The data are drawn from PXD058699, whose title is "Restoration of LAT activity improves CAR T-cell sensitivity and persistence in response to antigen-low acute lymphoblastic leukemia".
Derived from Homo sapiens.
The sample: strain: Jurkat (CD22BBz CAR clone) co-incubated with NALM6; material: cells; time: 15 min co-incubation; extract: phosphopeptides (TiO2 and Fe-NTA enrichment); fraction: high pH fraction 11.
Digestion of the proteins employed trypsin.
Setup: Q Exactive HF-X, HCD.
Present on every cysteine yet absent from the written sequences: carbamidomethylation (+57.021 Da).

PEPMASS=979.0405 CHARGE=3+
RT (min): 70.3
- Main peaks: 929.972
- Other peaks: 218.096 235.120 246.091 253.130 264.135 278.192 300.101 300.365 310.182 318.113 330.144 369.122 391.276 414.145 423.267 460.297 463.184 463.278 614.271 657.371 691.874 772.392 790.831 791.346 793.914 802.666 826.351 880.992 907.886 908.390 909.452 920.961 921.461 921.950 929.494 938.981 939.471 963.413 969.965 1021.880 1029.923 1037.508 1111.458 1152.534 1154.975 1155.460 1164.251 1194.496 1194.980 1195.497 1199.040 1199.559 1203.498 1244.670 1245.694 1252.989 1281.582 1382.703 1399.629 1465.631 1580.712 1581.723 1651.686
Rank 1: EGMNPSYDEYADS[+79.9663]DEDQHDAYLER[+6.0201]
P(correct): 99%
Other candidates: none found
PTMs: phosphorylation on S13 and a heavy SILAC label on R24
Calculated monoisotopic mass: 2934.0907 Da
Error: +3.1 ppm
Matched intensity: 30%
Bonds covered: 9 of 23
Protein match: FACT complex subunit SSRP1 (SSRP1, Q08945)
Protein's organism: Homo sapiens
Precursor neutral mass: 2934.100 Da
Order not shown by the fragments: E1-M3, N4-D14, A20-Y21, E23-R24
Ions assigned: y20-H3PO4++ = 1203.50 | y7+ = 909.45 | y8+ = 1037.51 | y5+ = 657.37 | y15-H3PO4++ isotope = 908.39 | b3-H2O+ = 300.10 | y6+ = 772.39 | y14-H3PO4++ = 826.35 | y13-H3PO4++ = 790.83 | y17-H3PO4++ = 1029.92 | y15-H3PO4++ = 907.89 | y18-H3PO4++ = 1111.46 | b4-H2O+ = 414.15 | y14-H3PO4+ = 1651.69 | internal PSYD = 463.18 | y19-H3PO4++ = 1154.98 | b3+ = 318.11 | y3+ = 423.27 | y10+ = 1281.58 | y9+ = 1152.53 | y12-H3PO4+ = 1465.63 | y2+ = 310.18